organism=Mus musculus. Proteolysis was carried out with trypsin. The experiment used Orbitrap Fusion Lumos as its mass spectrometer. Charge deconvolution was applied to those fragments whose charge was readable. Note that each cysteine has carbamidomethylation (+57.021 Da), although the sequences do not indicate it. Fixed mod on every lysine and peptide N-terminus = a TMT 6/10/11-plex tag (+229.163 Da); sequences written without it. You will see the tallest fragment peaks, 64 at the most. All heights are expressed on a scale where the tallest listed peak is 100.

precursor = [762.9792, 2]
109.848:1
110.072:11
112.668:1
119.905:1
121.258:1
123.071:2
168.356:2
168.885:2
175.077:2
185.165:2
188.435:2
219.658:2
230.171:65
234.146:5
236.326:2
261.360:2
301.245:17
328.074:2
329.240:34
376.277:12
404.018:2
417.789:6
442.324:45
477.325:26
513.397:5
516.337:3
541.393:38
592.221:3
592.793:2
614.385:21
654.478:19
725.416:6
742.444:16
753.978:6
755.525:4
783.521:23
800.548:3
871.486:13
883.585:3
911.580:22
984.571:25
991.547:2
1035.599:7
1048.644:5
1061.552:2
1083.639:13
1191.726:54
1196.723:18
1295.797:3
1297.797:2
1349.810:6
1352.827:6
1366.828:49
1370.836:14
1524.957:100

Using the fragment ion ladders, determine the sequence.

Precursor neutral mass is 1523.944 Da (m/z 762.9792, charge state 2+).

y series (read from the C-terminus; start 19.018, water plus a proton):
y1 376.277: +357.259 = K(+229.16)
y2 477.325: +101.048 = T
y3 614.385: +137.060 = H
y4 742.444: +128.059 = Q
y5 871.486: +129.042 = E
y6 984.571: +113.085 = L/I
y7 1083.639: +99.068 = V
y8 1196.723: +113.084 = L/I
From the last y ion to the intact peptide (MH+): 328.23 = V with the terminal +229.16

b series (read from the N-terminus; start 1.007, a proton):
b1 329.240: +328.233 = V with the terminal +229.16
b2 442.324: +113.084 = L/I
b3 541.393: +99.069 = V
b4 654.478: +113.085 = L/I
b5 783.521: +129.043 = E
b6 911.580: +128.059 = Q
b7 1048.644: +137.064 = H
Difference between MH+ less water and the last b ion: 458.30 = a gap that fits K(+229.16) + T (order open)

The peptide in the match is VLVLEQHTK, at 1523.944 Da by calculation. The mass differences alone cannot distinguish L from I.

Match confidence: confident, 99%
Annotated peaks: imm(H) at 110.072, whole tag at 230.171, a1 at 301.245, b1 at 329.240, y1 at 376.277, b2 at 442.324, y2 at 477.325, a3 at 513.397, b3 at 541.393, y3 at 614.385, b4 at 654.478, y4-NH3 at 725.416, y4 at 742.444, precursor-H2O^2 at 753.978, a5 at 755.525, b5 at 783.521, y5 at 871.486, a6 at 883.585, b6 at 911.580, y6 at 984.571, b7 at 1048.644, y7 at 1083.639, y8 at 1196.723, precursor at 1524.957